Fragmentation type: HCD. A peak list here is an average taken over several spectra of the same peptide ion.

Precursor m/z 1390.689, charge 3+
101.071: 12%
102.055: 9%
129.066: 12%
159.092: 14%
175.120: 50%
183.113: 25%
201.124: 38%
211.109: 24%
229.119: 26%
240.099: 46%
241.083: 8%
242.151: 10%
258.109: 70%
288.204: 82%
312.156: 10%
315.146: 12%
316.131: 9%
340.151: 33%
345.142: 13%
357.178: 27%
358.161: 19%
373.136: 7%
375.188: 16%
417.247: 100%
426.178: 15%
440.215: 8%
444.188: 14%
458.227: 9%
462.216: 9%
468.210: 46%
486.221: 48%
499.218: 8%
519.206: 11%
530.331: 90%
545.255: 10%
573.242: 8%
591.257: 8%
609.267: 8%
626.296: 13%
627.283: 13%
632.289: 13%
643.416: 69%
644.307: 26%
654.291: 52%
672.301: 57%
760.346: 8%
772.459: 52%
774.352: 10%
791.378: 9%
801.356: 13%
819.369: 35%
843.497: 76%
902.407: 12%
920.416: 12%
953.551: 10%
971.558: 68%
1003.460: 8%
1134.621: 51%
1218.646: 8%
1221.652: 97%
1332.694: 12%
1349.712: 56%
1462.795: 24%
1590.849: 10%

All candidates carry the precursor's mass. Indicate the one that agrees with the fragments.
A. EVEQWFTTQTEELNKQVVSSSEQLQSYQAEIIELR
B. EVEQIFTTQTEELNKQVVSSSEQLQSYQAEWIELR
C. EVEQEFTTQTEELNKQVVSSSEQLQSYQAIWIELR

Option A: EVEQWFTTQTEELNKQVVSSSEQLQSYQAEIIELR. The b and y ion matches total 19 for A, 7 for B and 7 for C.

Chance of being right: 0.99
Fragment ions:
  101.071 imm. Q
  102.055 a1
  159.092 imm. W
  175.120 y1
  201.124 a2
  211.109 b2-18
  229.119 b2
  240.099 internal EQ-18
  242.151 internal QL
  258.109 internal EQ
  288.204 y2
  315.146 internal QW
  340.151 b3-18
  345.142 internal SEQ
  357.178 internal VEQ
  358.161 b3
  417.247 y3
  426.178 internal EQW-18
  444.188 internal EQW
  458.227 a4
  462.216 internal QWF
  468.210 b4-18
  486.221 b4
  530.331 y4
  591.257 internal EQWF
  643.416 y5
  644.307 a5
  654.291 b5-18
  672.301 b5
  772.459 y6
  791.378 a6
  801.356 b6-18
  819.369 b6
  843.497 y7
  902.407 b7-18
  920.416 b7
  953.551 y8-18
  971.558 y8
  1003.460 b8-18
  1134.621 y9
  1221.652 y10
  1332.694 y11-17
  1349.712 y11
  1462.795 y12
  1590.849 y13